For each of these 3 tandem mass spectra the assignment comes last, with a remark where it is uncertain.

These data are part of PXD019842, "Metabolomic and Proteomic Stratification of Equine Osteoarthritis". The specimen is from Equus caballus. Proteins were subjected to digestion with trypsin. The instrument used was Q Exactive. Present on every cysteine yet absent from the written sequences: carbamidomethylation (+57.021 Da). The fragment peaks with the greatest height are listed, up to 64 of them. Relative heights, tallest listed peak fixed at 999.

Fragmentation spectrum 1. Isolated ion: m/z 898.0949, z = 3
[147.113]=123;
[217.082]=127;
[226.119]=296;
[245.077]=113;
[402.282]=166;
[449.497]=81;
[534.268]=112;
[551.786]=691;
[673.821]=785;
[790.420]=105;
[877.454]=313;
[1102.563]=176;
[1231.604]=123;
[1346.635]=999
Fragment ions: y1 at 147.113, b10 at 1231.604, b11 at 1346.635, b11^2 at 673.821, internal-DE-28 at 217.082, internal-DE at 245.077
Best candidate: HSYFEKPKVDDEPM[+15.9949]DVDKGPGSAK, low
Observed mass: 2691.263 Da

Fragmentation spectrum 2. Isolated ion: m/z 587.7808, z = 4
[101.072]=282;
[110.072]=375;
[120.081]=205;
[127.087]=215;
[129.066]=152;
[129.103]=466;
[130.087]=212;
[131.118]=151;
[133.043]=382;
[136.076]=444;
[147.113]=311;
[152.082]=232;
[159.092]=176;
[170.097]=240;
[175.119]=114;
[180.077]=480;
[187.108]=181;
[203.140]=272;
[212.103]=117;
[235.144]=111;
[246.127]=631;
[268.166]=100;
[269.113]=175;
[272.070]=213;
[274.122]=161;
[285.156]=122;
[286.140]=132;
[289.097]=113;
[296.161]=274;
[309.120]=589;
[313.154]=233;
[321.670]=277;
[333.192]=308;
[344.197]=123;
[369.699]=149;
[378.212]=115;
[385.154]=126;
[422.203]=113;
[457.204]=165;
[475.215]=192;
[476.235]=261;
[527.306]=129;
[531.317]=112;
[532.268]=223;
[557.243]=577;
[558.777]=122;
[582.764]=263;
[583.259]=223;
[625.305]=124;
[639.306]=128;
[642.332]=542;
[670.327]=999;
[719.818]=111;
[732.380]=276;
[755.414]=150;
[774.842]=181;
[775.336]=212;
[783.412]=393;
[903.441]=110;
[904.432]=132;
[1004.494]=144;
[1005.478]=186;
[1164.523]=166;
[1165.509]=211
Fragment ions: y1 at 147.113, y2 at 333.192, y6 at 732.380, y8 at 903.441, y9 at 1004.494, y10 at 1164.523, y10^2 at 582.764, y11^2 at 639.306, b5 at 557.243, b6 at 670.327, b7 at 783.412, y1-18 at 129.103, y1-17 at 130.087, y13-17^2 at 774.842, a6 at 642.332, a7 at 755.414, internal-GNL at 285.156, imm(Q) at 101.072, imm(C(cam)) at 133.043, imm(W) at 159.092
Best candidate: DNRGNLLQCICTGNGRGEWK, very high
Calculated monoisotopic mass: 2347.0910 Da
Intensity explained: 40%
Organism: Equus caballus
Observed mass: 2347.094 Da

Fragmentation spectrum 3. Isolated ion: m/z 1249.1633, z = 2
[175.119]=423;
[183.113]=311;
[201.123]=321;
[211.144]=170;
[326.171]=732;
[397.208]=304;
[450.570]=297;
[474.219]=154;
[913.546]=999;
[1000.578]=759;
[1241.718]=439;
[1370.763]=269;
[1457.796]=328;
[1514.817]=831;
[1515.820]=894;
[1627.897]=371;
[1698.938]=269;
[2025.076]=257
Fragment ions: y1 at 175.119, y9 at 913.546, y10 at 1000.578, y13 at 1241.718, y14 at 1370.763, y15 at 1457.796, y16 at 1514.817, y17 at 1627.897, y18 at 1698.938, b2 at 201.123, b5 at 474.219, b2-18 at 183.113, internal-PL at 211.144, internal-DPL at 326.171, internal-PLDA at 397.208, y16 13C at 1515.820
Best candidate: VTASDPLDALGSEGALSPGGLTSLLR, high
Calculated monoisotopic mass: 2496.3071 Da
Intensity explained: 93%
Organism: Equus caballus
Observed mass: 2496.312 Da